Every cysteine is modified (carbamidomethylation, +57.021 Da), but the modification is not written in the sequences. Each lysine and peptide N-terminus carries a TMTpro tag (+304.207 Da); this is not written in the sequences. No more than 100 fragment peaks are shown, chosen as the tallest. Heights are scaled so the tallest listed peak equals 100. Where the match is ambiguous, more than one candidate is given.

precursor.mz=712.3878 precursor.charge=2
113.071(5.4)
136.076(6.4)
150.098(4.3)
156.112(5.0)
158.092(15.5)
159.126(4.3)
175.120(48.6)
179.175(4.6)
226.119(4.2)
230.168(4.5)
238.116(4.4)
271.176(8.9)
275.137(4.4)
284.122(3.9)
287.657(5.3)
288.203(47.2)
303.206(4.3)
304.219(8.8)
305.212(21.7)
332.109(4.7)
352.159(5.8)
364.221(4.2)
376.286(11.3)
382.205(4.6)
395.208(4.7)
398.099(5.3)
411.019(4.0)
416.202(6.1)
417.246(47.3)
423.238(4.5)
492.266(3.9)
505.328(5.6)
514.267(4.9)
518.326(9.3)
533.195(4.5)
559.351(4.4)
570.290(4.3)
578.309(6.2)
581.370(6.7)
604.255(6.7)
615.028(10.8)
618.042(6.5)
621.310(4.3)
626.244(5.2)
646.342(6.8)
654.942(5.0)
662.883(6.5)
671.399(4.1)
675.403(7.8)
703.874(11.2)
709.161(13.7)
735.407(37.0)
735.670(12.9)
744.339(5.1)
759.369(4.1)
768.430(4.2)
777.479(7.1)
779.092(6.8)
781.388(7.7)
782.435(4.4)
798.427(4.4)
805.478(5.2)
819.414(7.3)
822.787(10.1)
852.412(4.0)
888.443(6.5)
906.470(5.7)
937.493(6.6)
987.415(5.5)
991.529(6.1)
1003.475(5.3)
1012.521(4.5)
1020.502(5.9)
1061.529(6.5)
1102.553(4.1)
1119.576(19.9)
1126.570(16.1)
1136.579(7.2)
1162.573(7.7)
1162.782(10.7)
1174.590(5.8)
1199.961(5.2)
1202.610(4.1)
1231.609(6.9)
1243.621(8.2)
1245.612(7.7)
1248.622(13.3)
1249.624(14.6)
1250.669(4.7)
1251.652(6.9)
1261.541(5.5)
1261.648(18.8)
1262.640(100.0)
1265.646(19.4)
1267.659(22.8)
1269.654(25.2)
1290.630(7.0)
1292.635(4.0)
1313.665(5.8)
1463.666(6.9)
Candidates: {"VNSSLSDELR": 0.99}
Mods: only the fixed ones
Elemental formula: C53[13C]7H103N15[15N]2O22
Intensity explained: 26%
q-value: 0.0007
Species: Homo sapiens
Measured neutral mass: 1422.761 Da
Stretches of unproven order: S4-L5, S6-D7
Ions assigned: y1+ 175.120, y2+ 288.203, y3+ 417.246, y7+ 819.414, y8+ 906.470, y9+ 1020.502, b2+ 518.326, b5+ 805.478, b8+ 1136.579, y1-NH3+ 158.092, y2-NH3+ 271.176, y4-H2O+ 514.267, y8-H2O+ 888.443, y9-NH3+ 1003.475, a1+ 376.286, a5+ 777.479, precursor-NH3++ 703.874, int(SDE) 332.109

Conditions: Species of origin: Homo sapiens. Digestion of the proteins employed trypsin. Fragmentation: HCD; instrument: Orbitrap Astral.